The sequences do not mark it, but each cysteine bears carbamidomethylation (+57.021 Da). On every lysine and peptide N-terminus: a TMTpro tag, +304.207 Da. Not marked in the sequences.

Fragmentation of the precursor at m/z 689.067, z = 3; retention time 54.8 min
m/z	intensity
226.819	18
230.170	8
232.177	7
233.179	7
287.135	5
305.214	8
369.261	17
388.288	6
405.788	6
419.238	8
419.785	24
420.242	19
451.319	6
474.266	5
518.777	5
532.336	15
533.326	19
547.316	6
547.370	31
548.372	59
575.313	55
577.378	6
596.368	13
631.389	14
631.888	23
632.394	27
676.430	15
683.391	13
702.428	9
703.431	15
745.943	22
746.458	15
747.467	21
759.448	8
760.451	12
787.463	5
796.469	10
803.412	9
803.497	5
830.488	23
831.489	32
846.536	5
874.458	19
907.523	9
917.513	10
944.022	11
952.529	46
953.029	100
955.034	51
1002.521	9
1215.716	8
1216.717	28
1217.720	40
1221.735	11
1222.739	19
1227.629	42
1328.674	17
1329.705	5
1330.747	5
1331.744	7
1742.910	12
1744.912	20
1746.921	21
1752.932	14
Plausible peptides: {"KTPQQALDTAVER": "firm"}
Modified residues: only the fixed ones
Bonds covered: 7 of 12
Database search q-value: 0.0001
Order not shown by the fragments: P3-Q4, L7-D8, A10-R13
Peak identities: y2-17 = 287.135, whole tag = 305.214, b1^2 = 369.261, b2^2 = 419.785, y4 = 474.266, b4^2 = 532.336, y5 = 575.313, b5^2 = 596.368, b6^2 = 631.888, precursor-17^3 = 683.391, b8^2 = 745.943, b9-18^2 = 787.463, b9^2 = 796.469, y8 = 874.458, y9 = 1002.521, y11 = 1227.629, y12 = 1328.674
Apparently also in the isolation window: DLVAGAPK, charge 2, m/z 689.93; its peaks: y1 = 451.319, b2 = 533.326, y2 = 548.372, b3 = 632.394, y4 = 676.430, b4 = 703.431, y5 = 747.467, b5 = 760.451, b6 = 831.489, y6 = 846.536

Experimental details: The protease used was trypsin. The instrument was Orbitrap Fusion Lumos.